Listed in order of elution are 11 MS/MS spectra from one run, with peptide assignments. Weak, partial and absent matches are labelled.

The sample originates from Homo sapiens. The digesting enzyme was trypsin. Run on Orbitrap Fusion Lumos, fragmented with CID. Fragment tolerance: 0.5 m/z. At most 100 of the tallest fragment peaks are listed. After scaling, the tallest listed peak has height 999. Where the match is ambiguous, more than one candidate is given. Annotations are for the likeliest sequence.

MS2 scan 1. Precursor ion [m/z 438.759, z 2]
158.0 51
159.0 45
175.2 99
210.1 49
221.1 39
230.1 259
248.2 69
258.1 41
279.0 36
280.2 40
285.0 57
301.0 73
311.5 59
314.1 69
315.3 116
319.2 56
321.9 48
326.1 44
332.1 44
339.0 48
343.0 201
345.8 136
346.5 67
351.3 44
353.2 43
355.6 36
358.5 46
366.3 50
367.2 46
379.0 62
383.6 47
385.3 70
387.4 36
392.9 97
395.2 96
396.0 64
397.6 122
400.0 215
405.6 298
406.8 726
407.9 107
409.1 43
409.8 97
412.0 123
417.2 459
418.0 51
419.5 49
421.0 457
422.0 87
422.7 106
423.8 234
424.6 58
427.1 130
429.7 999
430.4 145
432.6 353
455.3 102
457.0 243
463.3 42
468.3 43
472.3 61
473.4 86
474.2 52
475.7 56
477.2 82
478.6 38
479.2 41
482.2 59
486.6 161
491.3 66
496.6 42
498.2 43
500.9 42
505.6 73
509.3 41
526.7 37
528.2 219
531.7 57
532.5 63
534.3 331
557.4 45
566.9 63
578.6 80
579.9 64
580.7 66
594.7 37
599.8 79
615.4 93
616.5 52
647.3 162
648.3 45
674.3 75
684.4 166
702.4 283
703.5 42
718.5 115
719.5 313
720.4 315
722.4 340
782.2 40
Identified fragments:
175.2 y1 +R
477.2 y5
534.3 y6 +G
343.0 b1 +(tmt)-I
400.0 b2 +G
457.0 b3 +G
528.2 b4 +A
702.4 b6 +SS
684.4 b6-H2O
315.3 a1
429.7 p-H2O²⁺
703.5 b6 iso1
Candidates:
#1 (tmt)-IGGASSR | 0.70
#2 something unlisted | 0.30

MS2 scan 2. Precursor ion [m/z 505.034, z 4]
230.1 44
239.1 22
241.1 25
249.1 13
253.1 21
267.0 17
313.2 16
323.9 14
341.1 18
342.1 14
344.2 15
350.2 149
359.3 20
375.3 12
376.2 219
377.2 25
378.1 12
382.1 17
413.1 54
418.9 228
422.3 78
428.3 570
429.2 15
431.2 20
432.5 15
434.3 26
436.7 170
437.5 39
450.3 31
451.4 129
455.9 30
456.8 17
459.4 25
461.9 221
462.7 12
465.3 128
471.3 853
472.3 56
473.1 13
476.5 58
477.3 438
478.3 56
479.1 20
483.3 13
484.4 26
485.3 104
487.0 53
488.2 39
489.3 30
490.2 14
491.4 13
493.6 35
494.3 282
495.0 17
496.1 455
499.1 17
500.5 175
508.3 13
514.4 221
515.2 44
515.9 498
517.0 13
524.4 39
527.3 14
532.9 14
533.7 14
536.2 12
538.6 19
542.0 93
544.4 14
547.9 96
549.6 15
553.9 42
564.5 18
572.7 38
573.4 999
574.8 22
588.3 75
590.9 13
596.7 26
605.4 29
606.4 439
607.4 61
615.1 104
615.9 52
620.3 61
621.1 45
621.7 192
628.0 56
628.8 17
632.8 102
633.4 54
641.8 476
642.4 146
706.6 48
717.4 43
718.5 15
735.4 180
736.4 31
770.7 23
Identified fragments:
376.2 y1 +K(tmt)
477.3 y2 +T
606.4 y3 +E
735.4 y4 +E
436.7 y5²⁺ +H
494.3 y6²⁺ +D
431.2 b2 +(tmt)-NS
451.4 b4²⁺ +LK(tmt)
515.9 b5²⁺ +E
573.4 b6²⁺ +D
641.8 b7²⁺ +H
471.3 b8³⁺ +E
514.4 b9³⁺ +E
717.4 y4-H2O
485.3 y6-H2O²⁺
632.8 b7-H2O²⁺
500.5 p-H2O⁴⁺
377.2 y1 iso1
478.3 y2 iso1
607.4 y3 iso1
718.5 y4-H2O iso1
736.4 y4 iso1
Candidates:
#1 (tmt)-NSLK(tmt)EDHEETK(tmt) | 0.99
Explained intensity: 57%
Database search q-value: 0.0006
From protein: Sodium-dependent phosphate transporter 1 (SLC20A1, Q8WUM9)

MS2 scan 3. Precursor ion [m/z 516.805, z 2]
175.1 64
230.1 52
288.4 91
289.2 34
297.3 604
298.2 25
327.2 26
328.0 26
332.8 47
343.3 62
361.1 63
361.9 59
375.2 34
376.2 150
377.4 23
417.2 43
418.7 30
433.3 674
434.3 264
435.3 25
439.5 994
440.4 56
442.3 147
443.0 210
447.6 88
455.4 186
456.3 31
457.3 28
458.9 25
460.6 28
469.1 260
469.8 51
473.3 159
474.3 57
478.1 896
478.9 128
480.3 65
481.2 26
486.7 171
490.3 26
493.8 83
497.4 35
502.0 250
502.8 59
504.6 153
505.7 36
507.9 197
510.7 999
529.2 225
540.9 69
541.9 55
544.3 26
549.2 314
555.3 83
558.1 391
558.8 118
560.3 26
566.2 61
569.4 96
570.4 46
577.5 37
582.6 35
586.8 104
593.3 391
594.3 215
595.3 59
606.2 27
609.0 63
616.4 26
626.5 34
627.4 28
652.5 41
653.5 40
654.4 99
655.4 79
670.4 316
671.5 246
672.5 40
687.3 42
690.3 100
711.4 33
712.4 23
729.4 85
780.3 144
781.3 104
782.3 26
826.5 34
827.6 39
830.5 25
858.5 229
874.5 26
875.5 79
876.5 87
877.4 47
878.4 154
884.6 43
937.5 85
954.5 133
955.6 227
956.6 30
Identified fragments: none made
Candidates: unknown

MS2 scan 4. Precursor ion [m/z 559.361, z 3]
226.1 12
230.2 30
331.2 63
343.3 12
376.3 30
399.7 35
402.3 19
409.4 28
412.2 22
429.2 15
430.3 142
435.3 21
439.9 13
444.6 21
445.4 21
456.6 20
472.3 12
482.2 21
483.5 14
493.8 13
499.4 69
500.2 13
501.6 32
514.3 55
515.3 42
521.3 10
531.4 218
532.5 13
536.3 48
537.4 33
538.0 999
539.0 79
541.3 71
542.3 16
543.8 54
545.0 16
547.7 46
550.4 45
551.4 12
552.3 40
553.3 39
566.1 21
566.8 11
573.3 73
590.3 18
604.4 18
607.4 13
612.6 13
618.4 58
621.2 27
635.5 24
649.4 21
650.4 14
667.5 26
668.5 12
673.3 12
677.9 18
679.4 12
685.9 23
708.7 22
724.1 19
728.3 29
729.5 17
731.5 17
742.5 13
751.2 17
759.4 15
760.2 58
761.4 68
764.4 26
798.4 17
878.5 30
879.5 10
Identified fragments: none made
Candidates: no peptide assigned

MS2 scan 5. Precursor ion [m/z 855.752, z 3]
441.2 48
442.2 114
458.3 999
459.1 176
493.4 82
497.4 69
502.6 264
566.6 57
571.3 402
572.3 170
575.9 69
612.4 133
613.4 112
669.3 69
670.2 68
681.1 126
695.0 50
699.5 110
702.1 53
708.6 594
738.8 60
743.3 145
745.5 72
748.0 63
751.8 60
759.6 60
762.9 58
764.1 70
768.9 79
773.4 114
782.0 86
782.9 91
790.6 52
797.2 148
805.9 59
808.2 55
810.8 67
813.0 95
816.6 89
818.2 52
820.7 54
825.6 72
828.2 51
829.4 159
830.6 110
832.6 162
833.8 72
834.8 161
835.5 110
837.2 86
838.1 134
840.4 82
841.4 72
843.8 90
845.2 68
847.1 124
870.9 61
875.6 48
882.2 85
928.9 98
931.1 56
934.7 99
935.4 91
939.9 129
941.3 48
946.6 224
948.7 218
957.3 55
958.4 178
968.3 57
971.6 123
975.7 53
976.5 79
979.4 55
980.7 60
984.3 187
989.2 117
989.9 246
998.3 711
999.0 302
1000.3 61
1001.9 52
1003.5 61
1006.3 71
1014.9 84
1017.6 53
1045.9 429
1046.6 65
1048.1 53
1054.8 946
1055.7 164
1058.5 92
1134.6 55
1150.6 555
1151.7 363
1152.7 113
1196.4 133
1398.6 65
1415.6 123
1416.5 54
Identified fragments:
458.3 y3 +PWR
571.3 y4 +L
1415.6 y12
708.6 y12²⁺
782.0 y13²⁺ +M(ox)
612.4 b4
832.6 b6 +GY
946.6 b7 +N
1003.5 b8 +G
1150.6 b9 +M(ox)
998.3 b17²⁺
1054.8 b18²⁺ +L
1398.6 y12-NH3
882.2 b15-H2O²⁺
989.2 b17-H2O²⁺
948.7 b16²⁺ or y16²⁺
459.1 y3 iso1
572.3 y4 iso1
833.8 b6 iso1
1151.7 b9 iso1
1416.5 y12 iso1
Candidates:
#1 (tmt)-IVGIGYNGM(ox)PNGC(cam)SDDVLPWR | 0.99
Explained intensity: 45%
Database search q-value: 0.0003
From protein: Deoxycytidylate deaminase (DCTD, P32321)

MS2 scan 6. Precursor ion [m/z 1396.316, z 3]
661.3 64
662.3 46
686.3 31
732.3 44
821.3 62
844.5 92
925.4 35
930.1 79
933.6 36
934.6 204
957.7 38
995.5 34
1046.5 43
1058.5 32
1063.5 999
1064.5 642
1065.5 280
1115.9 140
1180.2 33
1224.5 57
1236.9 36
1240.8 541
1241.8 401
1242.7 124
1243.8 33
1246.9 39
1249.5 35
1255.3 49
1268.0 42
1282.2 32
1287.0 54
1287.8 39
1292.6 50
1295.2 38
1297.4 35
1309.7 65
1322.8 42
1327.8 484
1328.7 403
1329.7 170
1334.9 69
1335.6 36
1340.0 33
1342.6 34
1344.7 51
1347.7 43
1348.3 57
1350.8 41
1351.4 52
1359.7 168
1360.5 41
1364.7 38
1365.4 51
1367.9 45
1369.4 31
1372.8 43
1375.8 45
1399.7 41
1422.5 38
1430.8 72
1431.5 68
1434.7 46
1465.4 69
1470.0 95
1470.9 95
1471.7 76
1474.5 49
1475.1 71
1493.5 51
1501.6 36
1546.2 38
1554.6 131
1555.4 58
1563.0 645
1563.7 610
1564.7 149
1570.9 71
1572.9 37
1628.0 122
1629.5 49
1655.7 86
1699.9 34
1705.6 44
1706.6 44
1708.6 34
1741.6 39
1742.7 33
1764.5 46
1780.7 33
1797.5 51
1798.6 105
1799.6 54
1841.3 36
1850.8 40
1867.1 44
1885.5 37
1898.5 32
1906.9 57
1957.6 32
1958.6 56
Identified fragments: none made
Candidates: unassigned

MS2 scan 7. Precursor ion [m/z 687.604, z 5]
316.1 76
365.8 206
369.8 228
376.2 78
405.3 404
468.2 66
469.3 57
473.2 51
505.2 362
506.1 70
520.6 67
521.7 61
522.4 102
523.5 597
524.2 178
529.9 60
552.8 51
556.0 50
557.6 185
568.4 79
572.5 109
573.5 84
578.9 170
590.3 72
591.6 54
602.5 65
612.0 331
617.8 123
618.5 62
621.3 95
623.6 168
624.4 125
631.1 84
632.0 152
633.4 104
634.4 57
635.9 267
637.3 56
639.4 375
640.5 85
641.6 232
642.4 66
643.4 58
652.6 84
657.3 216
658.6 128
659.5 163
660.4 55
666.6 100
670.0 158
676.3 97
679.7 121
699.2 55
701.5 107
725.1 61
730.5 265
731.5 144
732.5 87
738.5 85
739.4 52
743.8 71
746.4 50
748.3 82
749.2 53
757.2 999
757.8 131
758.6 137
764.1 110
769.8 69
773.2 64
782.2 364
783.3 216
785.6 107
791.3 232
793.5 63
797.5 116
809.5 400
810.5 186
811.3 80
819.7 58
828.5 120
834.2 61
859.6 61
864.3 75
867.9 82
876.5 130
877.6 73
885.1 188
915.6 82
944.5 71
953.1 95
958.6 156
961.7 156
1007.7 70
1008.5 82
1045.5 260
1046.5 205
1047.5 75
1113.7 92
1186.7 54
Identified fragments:
505.2 y2 +EK(tmt)
633.4 y3 +Q
730.5 y4 +P
365.8 y4²⁺
1045.5 y7 +PAM(ox)
523.5 y7²⁺
623.6 y9²⁺ +TV
757.2 y12²⁺ +PVA
568.4 b4
639.4 b5 +A
738.5 b6 +V
809.5 b7 +A
405.3 b7²⁺
1007.7 b9 +PT
876.5 b16²⁺
961.7 b18²⁺ +VA
506.1 y2 iso1
634.4 y3 iso1
640.5 b5 iso1
731.5 y4 iso1
739.4 b6 iso1
810.5 b7 iso1
1046.5 y7 iso1
Candidates:
#1 (tmt)-APAVAVAPTPVQPPIIVAPVATVPAM(ox)PQEK(tmt) | 0.99
Explained intensity: 40%
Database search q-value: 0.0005
From protein: Ribosome-binding protein 1 (RRBP1, Q9P2E9)

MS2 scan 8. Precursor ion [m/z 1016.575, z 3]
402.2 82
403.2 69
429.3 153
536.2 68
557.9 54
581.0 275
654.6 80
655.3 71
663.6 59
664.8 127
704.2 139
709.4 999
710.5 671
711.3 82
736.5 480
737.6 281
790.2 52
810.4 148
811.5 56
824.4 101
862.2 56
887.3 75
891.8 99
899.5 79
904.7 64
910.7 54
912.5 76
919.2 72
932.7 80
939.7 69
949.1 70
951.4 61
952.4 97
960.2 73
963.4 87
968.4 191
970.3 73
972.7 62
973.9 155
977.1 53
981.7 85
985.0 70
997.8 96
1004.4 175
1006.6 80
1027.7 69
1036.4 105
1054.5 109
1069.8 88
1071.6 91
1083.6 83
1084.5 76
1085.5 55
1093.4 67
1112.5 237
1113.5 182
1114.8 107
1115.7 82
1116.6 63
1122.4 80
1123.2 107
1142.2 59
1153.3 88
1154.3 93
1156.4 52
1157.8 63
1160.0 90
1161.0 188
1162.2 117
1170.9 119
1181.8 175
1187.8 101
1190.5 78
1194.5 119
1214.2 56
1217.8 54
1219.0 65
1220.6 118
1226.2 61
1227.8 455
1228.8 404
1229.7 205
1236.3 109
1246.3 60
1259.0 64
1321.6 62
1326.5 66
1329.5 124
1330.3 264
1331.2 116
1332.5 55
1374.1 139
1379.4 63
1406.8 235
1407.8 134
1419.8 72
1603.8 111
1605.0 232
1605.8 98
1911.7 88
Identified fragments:
402.2 y3 +VQR
709.4 y6 +PPL
824.4 y7 +D
968.4 y9 +SG
1083.6 y10 +D
429.3 b2 +(tmt)-QA
736.5 b5 +PPL
1114.8 b9
1227.8 b10 +I
919.2 b16²⁺
1112.5 b20²⁺
951.4 y9-NH3
1194.5 y11-NH3
912.5 b7-H2O
737.6 b5 iso1
1115.7 b9 iso1
1228.8 b10 iso1
Candidates:
#1 (tmt)-QAPPLPPALIPALSQLQDSGDPPLVQR | 0.90
Explained intensity: 31%
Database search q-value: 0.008
From protein: Rho guanine nucleotide exchange factor 40 (ARHGEF40, Q8TER5)

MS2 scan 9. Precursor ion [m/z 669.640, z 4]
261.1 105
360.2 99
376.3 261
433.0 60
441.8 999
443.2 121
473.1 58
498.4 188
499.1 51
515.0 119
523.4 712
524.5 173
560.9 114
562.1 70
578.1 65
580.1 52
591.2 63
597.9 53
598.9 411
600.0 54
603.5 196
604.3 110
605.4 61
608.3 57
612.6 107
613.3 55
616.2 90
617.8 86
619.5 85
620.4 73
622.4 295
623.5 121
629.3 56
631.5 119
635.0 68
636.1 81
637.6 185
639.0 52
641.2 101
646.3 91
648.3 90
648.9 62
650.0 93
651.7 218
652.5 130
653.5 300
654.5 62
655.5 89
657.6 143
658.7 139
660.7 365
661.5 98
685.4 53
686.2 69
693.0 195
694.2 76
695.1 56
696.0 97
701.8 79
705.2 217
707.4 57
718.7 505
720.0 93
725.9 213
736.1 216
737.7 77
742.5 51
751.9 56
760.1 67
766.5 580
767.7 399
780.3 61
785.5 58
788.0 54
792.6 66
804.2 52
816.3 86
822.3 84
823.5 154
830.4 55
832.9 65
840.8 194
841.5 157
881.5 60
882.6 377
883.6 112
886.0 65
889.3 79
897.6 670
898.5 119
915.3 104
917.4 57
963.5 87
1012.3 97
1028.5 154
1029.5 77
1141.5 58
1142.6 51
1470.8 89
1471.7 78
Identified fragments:
376.3 y1 +K(tmt)
523.4 y2 +F
622.4 y3 +V
785.5 y4 +Y
882.6 y5 +P
441.8 y5²⁺
498.4 y6²⁺ +L
603.5 y8²⁺ +PI
1012.3 y15²⁺
443.2 b2 +(tmt)-VN
653.5 b4 +PI
766.5 b5 +L
823.5 b6 +G
1470.8 b11
736.1 b11²⁺
840.8 b13²⁺ +PI
897.6 b14²⁺ +L
524.5 y2 iso1
623.5 y3 iso1
654.5 b4 iso1
883.6 y5 iso1
1471.7 b11 iso1
Candidates:
#1 (tmt)-VNPILGPQM(ox)FQPILPYVFK(tmt) | 0.99
Explained intensity: 42%
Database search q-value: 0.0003
From protein: Importin-11 (IPO11, Q9UI26)

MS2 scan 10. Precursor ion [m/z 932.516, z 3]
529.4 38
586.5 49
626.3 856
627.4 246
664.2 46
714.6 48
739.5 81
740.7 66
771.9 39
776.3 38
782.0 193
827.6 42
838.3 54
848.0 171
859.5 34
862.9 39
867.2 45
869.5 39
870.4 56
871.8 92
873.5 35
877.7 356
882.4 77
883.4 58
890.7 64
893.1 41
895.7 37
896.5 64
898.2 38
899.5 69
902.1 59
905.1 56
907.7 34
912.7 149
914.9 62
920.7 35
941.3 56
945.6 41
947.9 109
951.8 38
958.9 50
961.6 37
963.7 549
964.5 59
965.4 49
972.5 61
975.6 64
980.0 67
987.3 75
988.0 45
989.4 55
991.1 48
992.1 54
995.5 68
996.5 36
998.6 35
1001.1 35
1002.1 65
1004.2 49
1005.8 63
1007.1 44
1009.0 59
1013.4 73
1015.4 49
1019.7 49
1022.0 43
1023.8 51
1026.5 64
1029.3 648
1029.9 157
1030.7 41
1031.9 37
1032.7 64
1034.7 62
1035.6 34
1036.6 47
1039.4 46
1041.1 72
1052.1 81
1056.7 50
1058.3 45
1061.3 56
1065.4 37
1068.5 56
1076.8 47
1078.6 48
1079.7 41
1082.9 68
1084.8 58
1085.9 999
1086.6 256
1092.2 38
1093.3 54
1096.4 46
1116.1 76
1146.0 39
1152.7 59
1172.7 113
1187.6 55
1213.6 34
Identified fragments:
529.4 y4
626.3 y5 +P
739.5 y6 +L
870.4 y7 +M
912.7 y16²⁺
873.5 b6
871.8 b14²⁺
963.7 b16²⁺ +IA
1029.3 b17²⁺ +M
1085.9 b18²⁺ or b8
627.4 y5 iso1
Candidates:
#1 (tmt)-AALIM(ox)QVLQLTADQIAMLPPEQR | 0.90
Explained intensity: 40%
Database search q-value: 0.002

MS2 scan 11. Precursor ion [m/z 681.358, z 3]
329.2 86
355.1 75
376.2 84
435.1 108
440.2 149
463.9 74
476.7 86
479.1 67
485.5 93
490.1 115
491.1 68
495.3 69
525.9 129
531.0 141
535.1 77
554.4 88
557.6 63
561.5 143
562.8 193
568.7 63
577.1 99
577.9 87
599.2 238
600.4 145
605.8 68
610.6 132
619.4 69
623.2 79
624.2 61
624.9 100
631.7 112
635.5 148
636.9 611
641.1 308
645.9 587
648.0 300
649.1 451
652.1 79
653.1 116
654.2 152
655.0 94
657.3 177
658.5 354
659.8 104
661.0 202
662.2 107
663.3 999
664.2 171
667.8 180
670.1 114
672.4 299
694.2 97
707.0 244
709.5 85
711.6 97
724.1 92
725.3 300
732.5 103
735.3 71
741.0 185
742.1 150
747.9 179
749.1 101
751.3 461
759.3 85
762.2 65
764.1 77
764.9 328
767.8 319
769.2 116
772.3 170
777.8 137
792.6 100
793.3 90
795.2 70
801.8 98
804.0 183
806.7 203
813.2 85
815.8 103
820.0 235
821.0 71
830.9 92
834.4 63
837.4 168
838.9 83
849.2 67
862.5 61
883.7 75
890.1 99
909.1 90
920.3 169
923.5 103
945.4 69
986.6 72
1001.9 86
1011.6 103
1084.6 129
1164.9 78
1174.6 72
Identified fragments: none made
Candidates: no peptide assigned